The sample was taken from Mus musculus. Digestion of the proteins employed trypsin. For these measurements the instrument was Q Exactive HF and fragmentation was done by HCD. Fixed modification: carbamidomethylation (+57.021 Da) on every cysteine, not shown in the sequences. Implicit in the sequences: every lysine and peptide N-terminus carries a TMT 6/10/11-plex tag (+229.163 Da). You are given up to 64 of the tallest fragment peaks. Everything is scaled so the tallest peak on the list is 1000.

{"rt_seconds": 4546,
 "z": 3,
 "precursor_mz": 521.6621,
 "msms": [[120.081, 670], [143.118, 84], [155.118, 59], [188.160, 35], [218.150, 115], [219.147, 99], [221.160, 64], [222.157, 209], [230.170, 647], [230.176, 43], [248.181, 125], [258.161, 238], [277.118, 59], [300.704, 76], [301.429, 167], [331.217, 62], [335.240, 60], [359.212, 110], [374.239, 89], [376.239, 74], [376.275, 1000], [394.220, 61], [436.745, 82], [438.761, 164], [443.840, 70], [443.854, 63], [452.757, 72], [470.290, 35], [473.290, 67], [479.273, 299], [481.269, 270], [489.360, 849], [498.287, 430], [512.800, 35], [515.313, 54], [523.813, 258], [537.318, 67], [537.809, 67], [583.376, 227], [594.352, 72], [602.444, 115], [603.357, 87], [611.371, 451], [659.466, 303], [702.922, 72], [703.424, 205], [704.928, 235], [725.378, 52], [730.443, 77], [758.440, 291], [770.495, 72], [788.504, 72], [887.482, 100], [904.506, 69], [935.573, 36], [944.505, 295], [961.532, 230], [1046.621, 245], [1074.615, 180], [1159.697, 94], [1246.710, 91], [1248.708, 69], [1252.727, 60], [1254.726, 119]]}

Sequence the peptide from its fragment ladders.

Since the precursor at m/z 521.6621 has charge 3+, its neutral mass is 1561.964 Da.

We read the y series from the C-terminus, starting from water plus a proton (19.018):
y1 376.275: +357.257 = K(+229.16)
y2 489.360: +113.085 = L/I
y3 602.444: +113.084 = L/I
y4 659.466: +57.022 = G
y5 788.504: +129.038 = E
y6 935.573: +147.069 = F
Remaining mass between the last y ion and MH+: 627.40 = a gap, not read here

For the b series, read from the N-terminus and start from a proton (1.007):
b1 359.212: +358.205 = E with the terminal +229.16
b2 515.313: +156.101 = R
b ion 904.506: +389.193 = a gap, not read here
b ion 961.532: +57.026 = G
b ion 1074.615: +113.083 = L/I
Subtracting water and the last b ion from MH+: 470.35 = a gap consistent with K(+229.16) + L/I

Across the two ladders, b 515.313 to the complement of y 935.573: 113.09 = L/I

The peptide ERLFEGIIK is the match, with a theoretical mass of 1561.960 Da. The masses do not tell L from I, so that choice is not read from the ladders.

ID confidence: confident, 99%
Ion assignments:
120.081 → Imm-F
230.170 → cleaved tag
258.161 → b2²⁺
277.118 → FE internal
331.217 → a1
359.212 → b1
376.275 → y1
452.757 → b5²⁺
481.269 → b6²⁺
489.360 → y2
498.287 → b2-NH3
515.313 → b2
537.809 → b7²⁺
594.352 → b8²⁺
602.444 → y3
611.371 → b3-NH3
659.466 → y4
758.440 → b4-NH3
770.495 → y5-H2O
788.504 → y5
887.482 → b5-NH3
904.506 → b5
935.573 → y6
944.505 → b6-NH3
961.532 → b6
1046.621 → a7
1074.615 → b7